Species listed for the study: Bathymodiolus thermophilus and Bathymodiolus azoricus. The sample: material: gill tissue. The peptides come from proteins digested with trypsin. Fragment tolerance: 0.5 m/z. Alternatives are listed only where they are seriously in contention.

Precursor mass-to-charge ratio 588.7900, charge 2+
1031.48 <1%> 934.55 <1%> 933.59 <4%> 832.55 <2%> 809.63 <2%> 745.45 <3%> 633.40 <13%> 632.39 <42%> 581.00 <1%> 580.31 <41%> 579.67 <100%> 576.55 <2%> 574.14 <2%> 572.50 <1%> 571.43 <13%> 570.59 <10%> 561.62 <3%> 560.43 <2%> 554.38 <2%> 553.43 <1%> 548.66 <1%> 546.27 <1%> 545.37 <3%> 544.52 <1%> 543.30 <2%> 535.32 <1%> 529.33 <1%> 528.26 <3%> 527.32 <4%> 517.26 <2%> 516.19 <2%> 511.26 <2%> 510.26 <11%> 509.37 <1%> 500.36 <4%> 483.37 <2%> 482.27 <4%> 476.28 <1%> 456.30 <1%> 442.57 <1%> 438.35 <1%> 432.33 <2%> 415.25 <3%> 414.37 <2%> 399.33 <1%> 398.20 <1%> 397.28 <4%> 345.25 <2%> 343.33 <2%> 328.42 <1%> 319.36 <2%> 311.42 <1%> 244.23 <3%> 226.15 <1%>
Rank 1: QDTSIPTDATK
P(correct): 99%
Chemical formula: C48H81N13O21
Bonds covered: 3 of 10
Precursor neutral mass: 1175.565 Da
Annotated peaks:
1031.48 <1%>[?] 934.55 <1%>[y9+i] 933.59 <4%>[y9] 832.55 <2%>[?] 809.63 <2%>[?] 745.45 <3%>[y7] 633.40 <13%>[y6+i] 632.39 <42%>[y6] 581.00 <1%>[?] 580.31 <41%>[?] 579.67 <100%>[precursor-18^2] 576.55 <2%>[?] 574.14 <2%>[?] 572.50 <1%>[?] 571.43 <13%>[?] 570.59 <10%>[?] 561.62 <3%>[?] 560.43 <2%>[?] 554.38 <2%>[?] 553.43 <1%>[?] 548.66 <1%>[?] 546.27 <1%>[b5+i] 545.37 <3%>[b5] 544.52 <1%>[?] 543.30 <2%>[?] 535.32 <1%>[?] 529.33 <1%>[?] 528.26 <3%>[?] 527.32 <4%>[b5-18] 517.26 <2%>[?] 516.19 <2%>[?] 511.26 <2%>[?] 510.26 <11%>[?] 509.37 <1%>[?] 500.36 <4%>[?] 483.37 <2%>[?] 482.27 <4%>[?] 476.28 <1%>[?] 456.30 <1%>[?] 442.57 <1%>[?] 438.35 <1%>[?] 432.33 <2%>[b4] 415.25 <3%>[b4-17] 414.37 <2%>[?] 399.33 <1%>[?] 398.20 <1%>[?] 397.28 <4%>[?] 345.25 <2%>[?] 343.33 <2%>[?] 328.42 <1%>[?] 319.36 <2%>[?] 311.42 <1%>[?] 244.23 <3%>[b2] 226.15 <1%>[?]